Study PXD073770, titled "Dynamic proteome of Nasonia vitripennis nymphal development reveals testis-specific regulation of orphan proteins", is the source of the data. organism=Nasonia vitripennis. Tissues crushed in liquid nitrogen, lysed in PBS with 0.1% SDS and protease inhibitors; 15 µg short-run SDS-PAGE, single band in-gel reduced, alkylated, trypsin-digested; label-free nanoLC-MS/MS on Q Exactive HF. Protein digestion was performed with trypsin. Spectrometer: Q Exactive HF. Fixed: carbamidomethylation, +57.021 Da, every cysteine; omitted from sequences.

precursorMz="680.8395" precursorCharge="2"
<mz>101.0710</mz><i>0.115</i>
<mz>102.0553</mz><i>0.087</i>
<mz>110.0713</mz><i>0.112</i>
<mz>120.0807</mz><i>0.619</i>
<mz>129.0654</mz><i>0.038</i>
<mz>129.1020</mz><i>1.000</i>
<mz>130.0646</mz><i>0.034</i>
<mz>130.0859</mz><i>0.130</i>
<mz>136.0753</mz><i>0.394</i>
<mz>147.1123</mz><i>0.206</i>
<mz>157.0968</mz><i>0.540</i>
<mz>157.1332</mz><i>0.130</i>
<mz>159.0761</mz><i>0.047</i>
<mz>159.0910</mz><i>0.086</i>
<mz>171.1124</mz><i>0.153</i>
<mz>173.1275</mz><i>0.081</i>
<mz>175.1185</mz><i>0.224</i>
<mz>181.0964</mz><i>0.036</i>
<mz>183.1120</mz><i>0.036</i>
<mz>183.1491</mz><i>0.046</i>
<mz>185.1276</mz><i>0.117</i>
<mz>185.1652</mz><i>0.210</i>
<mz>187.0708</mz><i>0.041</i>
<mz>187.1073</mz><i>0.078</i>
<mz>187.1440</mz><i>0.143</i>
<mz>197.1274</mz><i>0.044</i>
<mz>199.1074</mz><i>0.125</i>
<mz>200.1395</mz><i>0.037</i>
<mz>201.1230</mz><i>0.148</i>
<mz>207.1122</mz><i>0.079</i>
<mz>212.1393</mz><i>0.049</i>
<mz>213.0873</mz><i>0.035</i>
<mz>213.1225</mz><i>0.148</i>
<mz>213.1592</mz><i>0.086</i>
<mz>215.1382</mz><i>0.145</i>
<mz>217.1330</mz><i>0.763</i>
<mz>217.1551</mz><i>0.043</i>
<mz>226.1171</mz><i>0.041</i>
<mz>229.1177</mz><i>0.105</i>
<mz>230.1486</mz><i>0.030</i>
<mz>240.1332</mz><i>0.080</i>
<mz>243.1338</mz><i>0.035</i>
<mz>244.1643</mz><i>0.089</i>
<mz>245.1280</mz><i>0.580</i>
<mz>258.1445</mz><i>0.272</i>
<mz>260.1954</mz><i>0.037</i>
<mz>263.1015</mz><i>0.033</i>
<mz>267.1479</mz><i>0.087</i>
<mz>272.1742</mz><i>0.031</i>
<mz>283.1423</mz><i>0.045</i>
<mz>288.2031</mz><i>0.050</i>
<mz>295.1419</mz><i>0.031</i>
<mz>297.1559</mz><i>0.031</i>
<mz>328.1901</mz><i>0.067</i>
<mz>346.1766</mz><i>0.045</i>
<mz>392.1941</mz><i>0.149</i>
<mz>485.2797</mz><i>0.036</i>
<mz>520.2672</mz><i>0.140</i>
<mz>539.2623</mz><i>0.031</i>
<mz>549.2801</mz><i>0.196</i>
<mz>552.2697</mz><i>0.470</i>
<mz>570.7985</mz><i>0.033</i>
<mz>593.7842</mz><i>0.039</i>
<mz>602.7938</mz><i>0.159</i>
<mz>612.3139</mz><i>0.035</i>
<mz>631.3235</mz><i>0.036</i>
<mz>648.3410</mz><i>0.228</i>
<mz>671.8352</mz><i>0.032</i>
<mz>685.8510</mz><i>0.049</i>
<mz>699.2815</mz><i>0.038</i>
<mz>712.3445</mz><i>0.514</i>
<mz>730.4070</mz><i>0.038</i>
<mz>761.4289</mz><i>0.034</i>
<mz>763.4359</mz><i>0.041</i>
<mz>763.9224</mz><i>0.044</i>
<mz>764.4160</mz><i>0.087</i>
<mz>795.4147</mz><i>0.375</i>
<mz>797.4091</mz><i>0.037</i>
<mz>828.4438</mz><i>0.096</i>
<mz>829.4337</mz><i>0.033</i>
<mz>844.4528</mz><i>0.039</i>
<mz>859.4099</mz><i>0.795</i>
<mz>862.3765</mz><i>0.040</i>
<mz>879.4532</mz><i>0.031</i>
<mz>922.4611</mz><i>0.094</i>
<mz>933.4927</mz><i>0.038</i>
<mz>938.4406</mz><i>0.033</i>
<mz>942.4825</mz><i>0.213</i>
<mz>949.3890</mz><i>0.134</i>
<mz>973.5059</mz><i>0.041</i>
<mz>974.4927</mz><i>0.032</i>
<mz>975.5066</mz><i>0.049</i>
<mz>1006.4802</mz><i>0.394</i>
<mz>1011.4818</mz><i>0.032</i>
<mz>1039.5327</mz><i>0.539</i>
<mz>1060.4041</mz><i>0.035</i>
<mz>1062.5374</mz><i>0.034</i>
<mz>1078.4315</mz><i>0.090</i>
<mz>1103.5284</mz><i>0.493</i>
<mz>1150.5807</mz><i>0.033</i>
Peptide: GVTPFFYNM(ox)IR (0.99)
Modified residues: oxidation on M9
Formula: C64H93N15O16S
Bonds covered: 8 of 10
Species: Nasonia vitripennis
Neutral mass: 1359.664 Da
Residues the ladder does not order: G1-V2, N8-M9
Fragment annotation: {"y1": 175.1185, "y2": 288.2031, "y4": 549.2801, "y5": 712.3445, "y6": 859.4099, "y7": 1006.4802, "y8": 1103.5284, "y8²⁺": 552.2697, "y9²⁺": 602.7938, "b2": 157.0968, "b3": 258.1445, "y4-CH4SO": 485.2797, "y5-CH4SO": 648.3410, "y6-CH4SO": 795.4147, "y7-CH4SO": 942.4825, "y8-CH4SO": 1039.5327, "y8-CH4SO²⁺": 520.2672, "y9-CH4SO²⁺": 570.7985, "y9-H2O²⁺": 593.7842, "b3-H2O": 240.1332, "b6-H2O": 631.3235, "a2": 129.1020, "a3": 230.1486, "parent-H2O²⁺": 671.8352, "int. TP-CO": 171.1124, "int. VT-CO": 173.1275, "int. TP-H2O": 181.0964, "int. VT-H2O": 183.1120, "int. TP": 199.1074, "int. VT": 201.1230, "int. PF-CO": 217.1330, "int. PF": 245.1280, "int. FF-CO": 267.1479, "int. FF": 295.1419, "int. TPF": 346.1766, "int. PFF": 392.1941, "Imm-F": 120.0807, "Imm-Y": 136.0753}